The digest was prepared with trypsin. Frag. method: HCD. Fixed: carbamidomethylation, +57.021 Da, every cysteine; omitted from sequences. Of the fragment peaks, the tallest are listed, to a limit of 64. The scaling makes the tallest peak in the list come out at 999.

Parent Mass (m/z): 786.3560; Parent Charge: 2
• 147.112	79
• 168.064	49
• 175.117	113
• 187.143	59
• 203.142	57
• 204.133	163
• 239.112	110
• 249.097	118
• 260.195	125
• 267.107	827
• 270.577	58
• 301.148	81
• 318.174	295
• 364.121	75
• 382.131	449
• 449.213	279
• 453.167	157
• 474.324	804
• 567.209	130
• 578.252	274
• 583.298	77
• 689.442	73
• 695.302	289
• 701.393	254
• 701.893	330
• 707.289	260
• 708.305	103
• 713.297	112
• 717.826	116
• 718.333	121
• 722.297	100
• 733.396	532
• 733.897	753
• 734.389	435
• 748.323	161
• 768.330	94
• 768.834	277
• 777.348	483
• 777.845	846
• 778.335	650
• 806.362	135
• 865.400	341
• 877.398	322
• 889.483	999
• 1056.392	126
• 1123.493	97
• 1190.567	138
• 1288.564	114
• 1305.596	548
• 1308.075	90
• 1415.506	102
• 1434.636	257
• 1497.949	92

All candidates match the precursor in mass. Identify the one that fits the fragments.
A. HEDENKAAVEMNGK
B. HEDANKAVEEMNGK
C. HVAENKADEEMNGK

B, peptide HEDANKAVEEMNGK. Matched fragment ions of the b and y series: 13 for A, 20 for B and 11 for C.

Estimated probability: 99%
Peak assignments: 777.845 parent-NH3++, 267.107 b2, 1305.596 y12, 777.348 parent-H2O++, 382.131 b3, 865.400 b8, 877.398 y8, 318.174 y3, 695.302 b6, 449.213 y4, 578.252 y5, 707.289 y6, 1434.636 y13, 204.133 y2, 748.323 b7-H2O, 453.167 b4, 1190.567 y11, 806.362 y7, 567.209 b5, 718.333 y13++ isotope, 249.097 b2-H2O, 717.826 y13++, 1288.564 y12-NH3, 713.297 b13++, 239.112 a2, 1123.493 b10, 301.148 y3-NH3, 147.112 y1, 364.121 b3-H2O